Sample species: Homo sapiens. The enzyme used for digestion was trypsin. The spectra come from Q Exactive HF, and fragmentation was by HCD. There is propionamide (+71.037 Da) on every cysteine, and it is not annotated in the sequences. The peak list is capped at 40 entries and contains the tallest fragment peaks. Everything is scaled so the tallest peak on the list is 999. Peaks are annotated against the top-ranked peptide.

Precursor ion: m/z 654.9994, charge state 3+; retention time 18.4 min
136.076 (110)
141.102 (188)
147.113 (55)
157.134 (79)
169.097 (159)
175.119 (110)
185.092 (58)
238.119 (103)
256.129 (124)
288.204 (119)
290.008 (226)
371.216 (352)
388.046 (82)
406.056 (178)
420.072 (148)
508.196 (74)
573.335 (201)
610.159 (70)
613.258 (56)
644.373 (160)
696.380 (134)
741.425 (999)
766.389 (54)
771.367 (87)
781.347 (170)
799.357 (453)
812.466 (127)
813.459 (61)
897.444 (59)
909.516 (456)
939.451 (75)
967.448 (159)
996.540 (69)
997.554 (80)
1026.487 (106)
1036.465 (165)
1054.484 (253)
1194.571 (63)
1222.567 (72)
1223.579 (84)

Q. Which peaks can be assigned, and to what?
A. 741.43 y7, 909.52 y9, 799.36 b7, 371.22 y7^2, 1054.48 b10, 573.34 y5, 141.10 internal PA-CO, 781.35 b7-H2O, 1036.47 b10-H2O, 644.37 y6, 967.45 b9, 169.10 internal PA, 812.47 y8, 256.13 internal PAS, 288.20 y2, 175.12 y1, 1026.49 a10, 238.12 internal PAS-H2O, 771.37 a7, 1223.58 b12 iso1, 939.45 a9, 1222.57 b12, 996.54 y10, 1194.57 a12, 185.09 internal SP, 613.26 b5-H2O

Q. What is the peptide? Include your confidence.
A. EESREPAPASPAPAGVEIR [0.99]

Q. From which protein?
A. Isoform LCRMP-4 of Dihydropyrimidinase-related protein 3 (DPYSL3, Q14195-2), residues 93 to 111.